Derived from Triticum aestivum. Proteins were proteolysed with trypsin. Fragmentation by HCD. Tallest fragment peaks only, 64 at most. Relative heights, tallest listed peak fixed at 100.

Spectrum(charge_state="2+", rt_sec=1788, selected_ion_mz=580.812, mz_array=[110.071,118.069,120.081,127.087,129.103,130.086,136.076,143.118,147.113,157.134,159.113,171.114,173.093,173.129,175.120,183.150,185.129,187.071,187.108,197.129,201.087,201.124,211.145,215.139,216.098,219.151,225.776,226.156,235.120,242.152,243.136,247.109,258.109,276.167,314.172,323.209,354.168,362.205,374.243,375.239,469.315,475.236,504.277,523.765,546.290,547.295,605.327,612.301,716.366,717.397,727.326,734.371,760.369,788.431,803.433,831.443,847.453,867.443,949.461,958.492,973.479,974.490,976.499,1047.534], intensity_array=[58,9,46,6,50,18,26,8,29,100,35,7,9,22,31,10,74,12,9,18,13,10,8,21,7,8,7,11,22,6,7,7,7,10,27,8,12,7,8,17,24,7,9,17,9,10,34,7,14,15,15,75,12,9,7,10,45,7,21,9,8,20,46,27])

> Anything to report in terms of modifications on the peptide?
Negative.

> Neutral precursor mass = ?
The m/z less the proton mass (1.00728), all multiplied by 2, is 1159.609 Da.

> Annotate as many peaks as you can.
157.134 = a2, 173.093 = int. AE-CO, 173.129 = int. VT-CO, 175.120 = y1, 185.129 = b2, 201.087 = int. AE, 201.124 = int. VT, 215.139 = int. EI-CO, 243.136 = int. EI, 276.167 = y2, 314.172 = b3, 375.239 = y3, 504.277 = y4, 605.327 = y5, 716.366 = y6-H2O, 734.371 = y6, 847.453 = y7, 867.443 = b8-H2O, 958.492 = y8-H2O, 976.499 = y8, 1047.534 = y9

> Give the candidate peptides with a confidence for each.
LAEIETEVTR (prob. 99%)

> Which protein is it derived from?
Hemimethylated DNA-binding domain-containing protein (LOC123070880, A0A9R1JV80), residues 131 to 140 (shared; other genes: 2).

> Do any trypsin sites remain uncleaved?
None.